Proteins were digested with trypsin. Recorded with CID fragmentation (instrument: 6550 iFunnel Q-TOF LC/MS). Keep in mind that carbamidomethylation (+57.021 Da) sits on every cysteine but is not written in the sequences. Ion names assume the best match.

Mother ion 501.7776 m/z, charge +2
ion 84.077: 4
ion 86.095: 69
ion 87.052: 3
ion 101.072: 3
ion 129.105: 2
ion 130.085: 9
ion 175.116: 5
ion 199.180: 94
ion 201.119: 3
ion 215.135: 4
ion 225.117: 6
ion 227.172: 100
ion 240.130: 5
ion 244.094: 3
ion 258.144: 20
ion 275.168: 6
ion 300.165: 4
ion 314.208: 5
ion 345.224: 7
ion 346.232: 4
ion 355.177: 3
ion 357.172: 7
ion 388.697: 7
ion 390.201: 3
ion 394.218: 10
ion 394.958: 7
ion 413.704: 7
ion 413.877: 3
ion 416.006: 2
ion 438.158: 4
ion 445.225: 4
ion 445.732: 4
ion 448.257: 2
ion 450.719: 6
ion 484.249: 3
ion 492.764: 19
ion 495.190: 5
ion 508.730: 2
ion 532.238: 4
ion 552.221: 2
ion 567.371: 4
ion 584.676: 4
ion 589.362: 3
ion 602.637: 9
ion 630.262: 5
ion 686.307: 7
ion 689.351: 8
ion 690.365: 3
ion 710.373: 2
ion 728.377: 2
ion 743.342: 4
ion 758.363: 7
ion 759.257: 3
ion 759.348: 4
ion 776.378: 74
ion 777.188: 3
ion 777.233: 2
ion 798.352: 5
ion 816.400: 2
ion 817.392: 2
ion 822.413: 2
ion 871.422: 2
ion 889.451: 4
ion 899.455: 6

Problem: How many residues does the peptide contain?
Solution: A total of 9 residues.

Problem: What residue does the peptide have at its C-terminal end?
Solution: Lysine, K.

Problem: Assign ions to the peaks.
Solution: 86.095 [immonium L/I], 101.072 [immonium Q], 130.085 [y1-NH3], 199.180 [a2], 227.172 [b2], 244.094 [int(DQ)], 258.144 [y2-NH3], 275.168 [y2], 314.208 [b3], 388.697 [y7(2+)], 390.201 [y3], 492.764 [prec-H2O(2+)], 689.351 [y6], 710.373 [b7-H2O], 728.377 [b7], 758.363 [y7-H2O], 759.348 [y7-NH3], 776.378 [y7], 889.451 [y8]

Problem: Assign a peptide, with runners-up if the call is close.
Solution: LISGELDQK (good, 95%)

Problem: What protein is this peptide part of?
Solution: Calreticulin (L484_004111, W9RAX3, Morus notabilis), residues 118 to 126.

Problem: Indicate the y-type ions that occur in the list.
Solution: y2, y3, y6, y7 and y8.